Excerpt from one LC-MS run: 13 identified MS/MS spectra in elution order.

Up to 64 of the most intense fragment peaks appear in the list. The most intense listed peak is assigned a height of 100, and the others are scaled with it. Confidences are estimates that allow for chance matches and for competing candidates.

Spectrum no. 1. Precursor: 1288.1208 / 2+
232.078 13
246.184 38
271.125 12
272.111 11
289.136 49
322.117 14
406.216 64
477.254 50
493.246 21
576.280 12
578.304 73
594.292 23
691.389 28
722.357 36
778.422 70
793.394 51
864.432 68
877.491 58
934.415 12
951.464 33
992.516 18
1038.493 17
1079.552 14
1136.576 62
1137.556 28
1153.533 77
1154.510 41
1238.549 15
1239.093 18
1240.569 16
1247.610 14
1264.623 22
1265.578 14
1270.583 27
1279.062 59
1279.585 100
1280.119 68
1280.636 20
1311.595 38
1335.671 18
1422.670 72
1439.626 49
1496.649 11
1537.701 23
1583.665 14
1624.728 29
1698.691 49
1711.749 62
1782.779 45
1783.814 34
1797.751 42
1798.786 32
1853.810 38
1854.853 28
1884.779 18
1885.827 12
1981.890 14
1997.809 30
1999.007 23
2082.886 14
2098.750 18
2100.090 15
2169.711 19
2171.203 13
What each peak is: y2 +KV (246.184); y3 +C(+57.02) (406.216); y4 +A (477.254); y5 +T (578.304); y6 +L (691.389); y7 +S (778.422); y8 +V (877.491); y9 +D (992.516); y10 +S (1079.552); y11 +G (1136.576); y12 +Q (1264.623); y13 +A (1335.671); b5 (493.246); b6 +T (594.292); b7 +Q (722.357); b8 +A (793.394); b9 +A (864.432); b10 +S (951.464); b11 +S (1038.493); b12 +D (1153.533); b13 +S (1240.569); b14 +A (1311.595); y12-NH3 (1247.610); b6-H2O (576.280); b20-NH3^2 (934.415); p-NH3^2 (1279.585); internal-AC(+57.02) (232.078); internal-C(+57.02)K (289.136)
Peptide call: KGGSYTQAASSDSAQGSDVSLTAC(+57.02)KV
ID confidence: 0.99
Share of listed intensity explained: 52%
Order not shown by the fragments: K1-Y5, K25-V26

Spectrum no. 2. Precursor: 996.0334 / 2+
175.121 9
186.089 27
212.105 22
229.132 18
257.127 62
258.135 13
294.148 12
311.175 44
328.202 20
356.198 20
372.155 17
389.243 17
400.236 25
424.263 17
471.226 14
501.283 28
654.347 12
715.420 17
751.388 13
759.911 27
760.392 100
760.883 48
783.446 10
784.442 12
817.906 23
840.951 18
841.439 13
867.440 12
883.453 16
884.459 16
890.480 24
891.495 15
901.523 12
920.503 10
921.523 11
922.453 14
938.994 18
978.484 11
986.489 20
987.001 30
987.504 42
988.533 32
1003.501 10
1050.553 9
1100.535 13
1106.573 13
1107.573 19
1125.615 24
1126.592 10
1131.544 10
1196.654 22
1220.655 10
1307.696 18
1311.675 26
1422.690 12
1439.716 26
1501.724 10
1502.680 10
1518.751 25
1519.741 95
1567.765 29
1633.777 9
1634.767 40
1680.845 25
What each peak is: y1 +R (175.121); y3 +PQ (400.236); y4 +T (501.283); y6 +TI (715.420); y8 +SV (901.523); y9 +S (988.533); y10 +H (1125.615); y11 +A (1196.654); y12 +D (1311.675); y13 +Q (1439.716); y14 +Q (1567.765); y15 +L (1680.845); y15^2 (840.951); y16^2 +V (890.480); y17^2 +P (938.994); b2 +NP (212.105); b3 +V (311.175); b4 +L (424.263); b9 (1003.501); y10-H2O (1107.573); y13-NH3 (1422.690); b3-NH3 (294.148); b9-NH3 (986.489); p-H2O^2 (987.001); p-NH3^2 (987.504); internal-QQD (372.155)
Peptide call: NPVLQQDAHSSVTITPQR
ID confidence: 0.99
Share of listed intensity explained: 41%
Order not shown by the fragments: S11-V12, T13-I14, P16-Q17
Apparently also in the isolation window: GGAAVDPDSGLEHSAHVLEK, charge 2, m/z 995.00; its peaks: b3 (186.089); b4 (257.127); b5 (356.198); y3 (389.243); b6 (471.226); y7 (783.446); y8 (920.503)

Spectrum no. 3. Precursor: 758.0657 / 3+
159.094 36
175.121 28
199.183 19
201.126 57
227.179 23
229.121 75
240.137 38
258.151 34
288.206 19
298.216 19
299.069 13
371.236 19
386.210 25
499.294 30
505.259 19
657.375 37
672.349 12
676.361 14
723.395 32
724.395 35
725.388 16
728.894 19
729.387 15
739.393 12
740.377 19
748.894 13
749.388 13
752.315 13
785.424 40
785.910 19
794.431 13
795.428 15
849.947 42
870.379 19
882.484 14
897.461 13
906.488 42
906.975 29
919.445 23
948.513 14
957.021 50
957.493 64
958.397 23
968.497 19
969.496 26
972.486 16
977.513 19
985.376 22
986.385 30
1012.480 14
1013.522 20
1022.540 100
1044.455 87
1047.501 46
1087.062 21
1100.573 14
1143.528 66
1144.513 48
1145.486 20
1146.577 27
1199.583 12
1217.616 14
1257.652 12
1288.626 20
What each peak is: y6 (657.375); y9 +EAD (972.486); y10 +K (1100.573); y14^2 (785.424); y15^2 +E (849.947); y16^2 +L (906.488); y17^2 +T (957.021); y18^2 +M (1022.540); y19^2 +E (1087.062); b2 +VE (229.121); y3-NH3 (258.151); y18-H2O^2 (1013.522); a2 (201.126)
Peptide call: VEMTLEILNEKEADERPAGK
ID confidence: 0.90
Share of listed intensity explained: 31%
Order not shown by the fragments: I7-E10, E12-D14, E15-K20

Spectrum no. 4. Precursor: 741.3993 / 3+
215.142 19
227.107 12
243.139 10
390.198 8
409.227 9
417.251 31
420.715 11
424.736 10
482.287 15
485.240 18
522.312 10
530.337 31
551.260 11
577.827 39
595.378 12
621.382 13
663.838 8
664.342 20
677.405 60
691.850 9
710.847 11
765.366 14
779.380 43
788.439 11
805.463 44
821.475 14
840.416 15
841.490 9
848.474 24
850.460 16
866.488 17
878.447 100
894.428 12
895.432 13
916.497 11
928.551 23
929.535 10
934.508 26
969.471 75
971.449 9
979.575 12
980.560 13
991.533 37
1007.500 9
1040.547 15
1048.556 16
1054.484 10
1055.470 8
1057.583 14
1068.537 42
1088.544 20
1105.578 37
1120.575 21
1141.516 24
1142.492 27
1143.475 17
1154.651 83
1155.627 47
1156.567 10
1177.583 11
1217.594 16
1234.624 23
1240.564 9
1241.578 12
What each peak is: y4 (482.287); y5 +L (595.378); y7 +VF (841.490); y8 +S (928.551); y9 +E (1057.583); y10 +P (1154.651); y10^2 (577.827); b9 (840.416); b9^2 (420.715); b10 +E (969.471); b10^2 (485.240); b11 +V (1068.537); y9-NH3 (1040.547); y17-H2O^2 (866.488)
Peptide call: MGQRPAAGAEVPESVFLHLGR
ID confidence: 0.90
Share of listed intensity explained: 28%
Order not shown by the fragments: M1-A9, V15-F16, H18-R21

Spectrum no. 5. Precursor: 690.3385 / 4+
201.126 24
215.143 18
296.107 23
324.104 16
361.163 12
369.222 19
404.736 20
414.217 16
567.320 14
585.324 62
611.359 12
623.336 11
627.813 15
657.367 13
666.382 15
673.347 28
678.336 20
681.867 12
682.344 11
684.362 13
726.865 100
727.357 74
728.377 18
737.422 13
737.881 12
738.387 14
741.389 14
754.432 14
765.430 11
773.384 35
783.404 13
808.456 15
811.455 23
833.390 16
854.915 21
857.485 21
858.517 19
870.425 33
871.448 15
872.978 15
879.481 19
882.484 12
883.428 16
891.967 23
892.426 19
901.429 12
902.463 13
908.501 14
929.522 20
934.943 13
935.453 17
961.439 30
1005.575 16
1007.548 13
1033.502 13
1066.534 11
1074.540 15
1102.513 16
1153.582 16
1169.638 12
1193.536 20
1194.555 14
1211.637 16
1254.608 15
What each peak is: y6 (765.430); y9 +GED (1066.534); y10 +S (1153.582); y11 +T (1254.608); y11^2 (627.813); y12^2 +T (678.336); y13^2 +P (726.865); y14^2 +I (783.404); b3 +LHY (414.217); b6 +PMV (741.389); b7 +E (870.425); b8 +Y (1033.502); b9 +C(+57.02) (1193.536); y15-NH3^2 (854.915)
Peptide call: LHYPMVEYC(+57.02)IPTTSGEDVRDFTK
ID confidence: 0.90
Share of listed intensity explained: 25%
Order not shown by the fragments: L1-Y3, P4-V6, G15-D17, V18-K23

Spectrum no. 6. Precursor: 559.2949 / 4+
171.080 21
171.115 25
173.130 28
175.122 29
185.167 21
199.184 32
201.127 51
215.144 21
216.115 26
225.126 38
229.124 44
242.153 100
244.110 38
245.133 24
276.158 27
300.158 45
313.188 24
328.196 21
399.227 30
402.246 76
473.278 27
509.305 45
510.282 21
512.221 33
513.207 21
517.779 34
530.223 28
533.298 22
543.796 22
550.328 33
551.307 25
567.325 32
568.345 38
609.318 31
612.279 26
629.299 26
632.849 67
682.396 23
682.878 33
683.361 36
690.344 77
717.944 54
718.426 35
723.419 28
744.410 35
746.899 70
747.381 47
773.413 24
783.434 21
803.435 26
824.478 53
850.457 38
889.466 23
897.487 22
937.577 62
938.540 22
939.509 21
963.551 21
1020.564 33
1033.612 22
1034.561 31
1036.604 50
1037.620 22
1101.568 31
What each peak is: y2 +EK (276.158); y5 +GVT (533.298); y7 +HL (783.434); y8 +N (897.487); y9 +H (1034.561); y9^2 (517.779); y12^2 +DMV (690.344); y13^2 +L (746.899); y14^2 +L (803.435); b5 (530.223); b6 +V (629.299); b5-H2O (512.221); b5-NH3 (513.207); b6-NH3 (612.279)
Peptide call: QDTGQVLLDMVHNHLGVTEK
ID confidence: 0.90
Share of listed intensity explained: 21%
Order not shown by the fragments: Q1-Q5, D9-V11, H14-L15, G16-T18, E19-K20

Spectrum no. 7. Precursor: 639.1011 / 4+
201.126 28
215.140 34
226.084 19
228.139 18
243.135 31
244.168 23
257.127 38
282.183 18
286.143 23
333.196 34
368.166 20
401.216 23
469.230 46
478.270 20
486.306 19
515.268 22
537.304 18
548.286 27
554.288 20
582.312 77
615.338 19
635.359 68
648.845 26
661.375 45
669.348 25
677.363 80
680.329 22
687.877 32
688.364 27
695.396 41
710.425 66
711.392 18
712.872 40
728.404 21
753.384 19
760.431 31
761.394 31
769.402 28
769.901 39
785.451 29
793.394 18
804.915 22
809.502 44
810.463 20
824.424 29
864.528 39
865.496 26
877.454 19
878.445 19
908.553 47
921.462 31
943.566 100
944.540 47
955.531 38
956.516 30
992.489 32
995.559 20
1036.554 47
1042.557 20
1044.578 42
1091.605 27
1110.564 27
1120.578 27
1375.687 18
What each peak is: y8 (943.566); y9 +T (1044.578); y12^2 +GC(+57.02)L (687.877); b4 (469.230); b5 +L (582.312); b6 +L (695.396); b7 +E (824.424); b8-NH3 (921.462)
Peptide call: HSMILLENQIGC(+57.02)LTPELSELKK
ID confidence: 0.90
Share of listed intensity explained: 19%
Order not shown by the fragments: H1-I4, N8-I10, G11-L13, P15-K22

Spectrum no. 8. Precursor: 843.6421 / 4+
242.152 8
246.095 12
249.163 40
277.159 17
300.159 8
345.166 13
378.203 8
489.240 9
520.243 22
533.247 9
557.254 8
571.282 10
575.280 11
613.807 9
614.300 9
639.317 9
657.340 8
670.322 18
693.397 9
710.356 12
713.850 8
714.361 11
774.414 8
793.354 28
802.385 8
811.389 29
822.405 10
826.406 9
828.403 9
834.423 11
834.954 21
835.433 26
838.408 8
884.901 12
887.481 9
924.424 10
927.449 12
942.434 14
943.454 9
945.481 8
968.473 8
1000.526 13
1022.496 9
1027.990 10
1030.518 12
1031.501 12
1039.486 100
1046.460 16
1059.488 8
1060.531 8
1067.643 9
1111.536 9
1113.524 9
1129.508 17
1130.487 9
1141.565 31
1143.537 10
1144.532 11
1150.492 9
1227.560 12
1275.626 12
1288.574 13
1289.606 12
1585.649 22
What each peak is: y5 (639.317); y6 +A (710.356); y7 +T (811.389); y8 +M (942.434); y9 +P (1039.486); y9^2 (520.243); b2 +YI (277.159); b3 +T (378.203); b15^2 (924.424); b17^2 +ED (1046.460); y10-H2O^2 (575.280); b4-H2O (489.240); a2 (249.163)
Peptide call: YITEPEMVFEEHEVNEDIQPMTAFESEK
ID confidence: 0.90
Share of listed intensity explained: 33%
Order not shown by the fragments: Y1-I2, E4-N15, E16-D17, I18-Q19, F24-K28

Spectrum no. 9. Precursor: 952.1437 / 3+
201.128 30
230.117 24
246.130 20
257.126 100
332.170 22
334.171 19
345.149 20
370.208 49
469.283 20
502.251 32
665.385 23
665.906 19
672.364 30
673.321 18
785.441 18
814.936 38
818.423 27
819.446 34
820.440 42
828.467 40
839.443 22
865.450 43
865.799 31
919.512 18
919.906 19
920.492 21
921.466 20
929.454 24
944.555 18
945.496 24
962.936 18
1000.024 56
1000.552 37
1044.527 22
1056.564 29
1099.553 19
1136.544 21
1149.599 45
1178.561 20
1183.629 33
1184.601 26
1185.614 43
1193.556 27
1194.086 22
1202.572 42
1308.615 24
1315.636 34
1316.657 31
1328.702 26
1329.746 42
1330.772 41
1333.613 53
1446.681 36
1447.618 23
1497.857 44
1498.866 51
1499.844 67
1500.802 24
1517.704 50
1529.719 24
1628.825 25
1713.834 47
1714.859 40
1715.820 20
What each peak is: y4 (502.251); y7 +LGI (785.441); y10 +C(+57.02)EQ (1202.572); y11 +M (1333.613); y12 +L (1446.681); y13 +A (1517.704); y15 +PV (1713.834); y20^2 (1136.544); y21^2 +N (1193.556); b3 +GAQ (257.126); b4 +I (370.208); b5 +V (469.283)
Peptide call: GAQIVNGC(+57.02)INNPVALMC(+57.02)EQLGISMHK
ID confidence: 0.90
Share of listed intensity explained: 24%
Order not shown by the fragments: G1-Q3, G7-N11, P12-V13, C17-Q19, L20-I22, S23-K26

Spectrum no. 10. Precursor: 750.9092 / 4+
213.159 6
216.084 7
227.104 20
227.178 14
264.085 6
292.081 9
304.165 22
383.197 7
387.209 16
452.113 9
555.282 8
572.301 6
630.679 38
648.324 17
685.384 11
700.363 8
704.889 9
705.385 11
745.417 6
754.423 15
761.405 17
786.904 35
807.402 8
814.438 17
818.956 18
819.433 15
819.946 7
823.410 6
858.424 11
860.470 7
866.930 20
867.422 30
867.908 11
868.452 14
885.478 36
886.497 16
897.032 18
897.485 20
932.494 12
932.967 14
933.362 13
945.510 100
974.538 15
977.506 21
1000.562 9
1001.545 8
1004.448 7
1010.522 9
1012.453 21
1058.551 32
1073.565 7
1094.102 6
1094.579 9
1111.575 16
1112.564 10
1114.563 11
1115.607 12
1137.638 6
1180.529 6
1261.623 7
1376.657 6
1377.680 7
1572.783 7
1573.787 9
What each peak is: y11^2 (704.889); y12^2 +V (754.423); y13^2 +E (818.956); y16^2 +PGV (945.510); y16^3 (630.679); y18^2 +PE (1058.551); y19^2 +A (1094.102); b5 (572.301); b6 +L (685.384); b7 +E (814.438); b8 +A (885.478); b10 +PE (1111.575); y12-H2O^2 (745.417); y24-NH3^2 (1377.680); b5-NH3 (555.282); b8-NH3 (868.452); internal-EPGV (383.197); y11^2 13C (705.385)
Peptide call: KTEVNLEAPEPGVEVIFYLSDREPLR
ID confidence: 0.90
Share of listed intensity explained: 38%
Order not shown by the fragments: K1-N5, P9-E10, P11-V13, I16-R26

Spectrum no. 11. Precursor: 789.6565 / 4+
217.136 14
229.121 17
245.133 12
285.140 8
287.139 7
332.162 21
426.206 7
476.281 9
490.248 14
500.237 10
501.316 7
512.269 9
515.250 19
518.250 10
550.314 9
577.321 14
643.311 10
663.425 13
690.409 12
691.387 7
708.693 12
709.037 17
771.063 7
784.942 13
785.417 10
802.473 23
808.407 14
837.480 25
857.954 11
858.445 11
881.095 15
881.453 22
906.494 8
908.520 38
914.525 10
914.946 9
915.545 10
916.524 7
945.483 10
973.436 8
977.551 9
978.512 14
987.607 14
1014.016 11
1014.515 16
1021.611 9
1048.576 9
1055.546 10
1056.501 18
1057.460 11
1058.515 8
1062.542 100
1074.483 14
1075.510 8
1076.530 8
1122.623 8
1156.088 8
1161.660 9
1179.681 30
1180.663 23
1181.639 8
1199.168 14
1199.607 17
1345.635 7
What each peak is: y8 (906.494); y10 +AA (1048.576); y12 +C(+57.02)H (1345.635); y15^2 +AQA (808.407); y19^2 (978.512); y20^2 +A (1014.016); y21^2 +P (1062.542); y21^3 (708.693); y25^3 (881.095); b2 +DL (229.121); b5 +SQA (515.250); b4-H2O (426.206); internal-SQA (287.139); internal-PFS (332.162); y20^2 13C (1014.515)
Peptide call: DLSQAPFSWPAGALVAQAC(+57.02)HAATAALHTHR
ID confidence: 0.90
Share of listed intensity explained: 31%
Order not shown by the fragments: D1-L2, S3-A5, P6-W9, G12-V15, A16-A18, C19-H20, T23-R30

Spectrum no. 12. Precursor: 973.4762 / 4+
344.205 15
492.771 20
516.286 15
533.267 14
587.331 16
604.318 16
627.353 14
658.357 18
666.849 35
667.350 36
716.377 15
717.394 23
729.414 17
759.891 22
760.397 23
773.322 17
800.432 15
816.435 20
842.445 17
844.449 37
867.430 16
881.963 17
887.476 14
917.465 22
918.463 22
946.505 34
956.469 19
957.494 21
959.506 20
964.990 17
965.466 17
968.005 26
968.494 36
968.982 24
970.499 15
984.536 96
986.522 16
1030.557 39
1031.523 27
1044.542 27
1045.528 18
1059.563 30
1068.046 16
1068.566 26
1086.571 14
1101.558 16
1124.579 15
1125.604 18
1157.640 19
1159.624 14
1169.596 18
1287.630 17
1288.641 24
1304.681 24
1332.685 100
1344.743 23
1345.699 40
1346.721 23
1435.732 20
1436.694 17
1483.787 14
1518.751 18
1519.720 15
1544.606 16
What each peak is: y11 (1332.685); y11^2 (666.849); y12^2 +V (716.377); y13 +S (1518.751); y13^2 (759.891); y14^2 +L (816.435); y15^2 +M (881.963); y16^2 +A (917.465); y17^2 +T (968.005); y19^2 +SI (1068.046); y20^2 +L (1124.579); b3 +MVI (344.205); b13 (1544.606); y11^2 13C (667.350); y13^2 13C (760.397)
Peptide call: MVIASC(+57.02)DYNC(+57.02)SNEVLSITAMLSVPQC(+57.02)FVRPTEAK
ID confidence: 0.90
Share of listed intensity explained: 27%
Order not shown by the fragments: M1-I3, A4-E13, S16-I17, P24-K34

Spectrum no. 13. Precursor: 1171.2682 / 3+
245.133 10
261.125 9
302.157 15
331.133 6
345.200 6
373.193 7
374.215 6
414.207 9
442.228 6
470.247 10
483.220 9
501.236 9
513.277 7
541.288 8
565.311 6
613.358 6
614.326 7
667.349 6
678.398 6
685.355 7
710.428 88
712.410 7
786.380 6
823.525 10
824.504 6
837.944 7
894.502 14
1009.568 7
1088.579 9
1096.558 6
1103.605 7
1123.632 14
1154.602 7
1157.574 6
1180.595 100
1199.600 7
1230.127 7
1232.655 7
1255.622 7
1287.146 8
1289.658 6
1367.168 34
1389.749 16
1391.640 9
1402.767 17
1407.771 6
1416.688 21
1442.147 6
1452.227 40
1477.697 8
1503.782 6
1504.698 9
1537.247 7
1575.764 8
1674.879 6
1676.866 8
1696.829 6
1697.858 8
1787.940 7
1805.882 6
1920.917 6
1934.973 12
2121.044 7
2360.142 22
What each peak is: y5 (613.358); y6 +P (710.428); y8 +WL (1009.568); y9 +N (1123.632); y12 +ANV (1407.771); y14 +C(+57.02)E (1696.829); y16 +SH (1920.917); y21^2 (1255.622); b2 +ML (245.133); b3 +G (302.157); b4 +A (373.193); y12-H2O (1389.749); b6-H2O (541.288)
Peptide call: MLGASVATGDVITFLDSHC(+57.02)EANVNWLPPLLDR
ID confidence: 0.90
Share of listed intensity explained: 26%
Order not shown by the fragments: M1-L2, S5-V11, I12-D16, S17-H18, C19-E20, A21-V23, W25-L26, P28-R32

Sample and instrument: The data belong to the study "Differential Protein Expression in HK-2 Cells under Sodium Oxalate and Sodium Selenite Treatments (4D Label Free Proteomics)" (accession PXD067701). The sample material stems from Homo sapiens. Urea lysis, FASP trypsin digestion; nanoLC (EASY nLC 1200, 30 cm C18, 150 min gradient) on Q Exactive HF-X, data-dependent acquisition, HCD top 60. Digestion was done with trypsin. The experiment used HCD for fragmentation.